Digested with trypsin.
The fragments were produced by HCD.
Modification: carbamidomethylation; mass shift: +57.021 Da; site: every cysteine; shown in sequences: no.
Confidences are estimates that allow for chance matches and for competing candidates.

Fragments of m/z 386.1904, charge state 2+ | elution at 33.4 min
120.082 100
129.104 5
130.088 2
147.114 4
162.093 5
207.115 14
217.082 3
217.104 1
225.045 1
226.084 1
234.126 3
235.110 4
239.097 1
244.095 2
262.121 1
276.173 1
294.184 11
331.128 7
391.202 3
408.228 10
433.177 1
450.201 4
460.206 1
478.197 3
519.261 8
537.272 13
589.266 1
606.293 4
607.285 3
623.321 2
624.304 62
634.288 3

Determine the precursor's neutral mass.
M = (m/z − 1.00728) × 2 = 770.366 Da.

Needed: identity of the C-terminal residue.
K, that is, lysine.

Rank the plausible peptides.
1. FSQ(+0.98)NFK (almost certain, 98%)

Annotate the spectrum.
147.11 is y1 | 294.18 is y2 | 408.23 is y3 | 537.27 is y4 | 624.30 is y5 | 235.11 is b2 | 478.20 is b4 | 129.10 is y1-H2O | 130.09 is y1-NH3 | 276.17 is y2-H2O | 391.20 is y3-NH3 | 519.26 is y4-H2O | 606.29 is y5-H2O | 207.12 is a2 | 450.20 is a4 | 217.08 is internal SQ(+0.98) | 234.13 is internal NF-CO | 244.10 is internal Q(+0.98)N | 262.12 is internal NF | 331.13 is internal SQ(+0.98)N | 120.08 is immonium F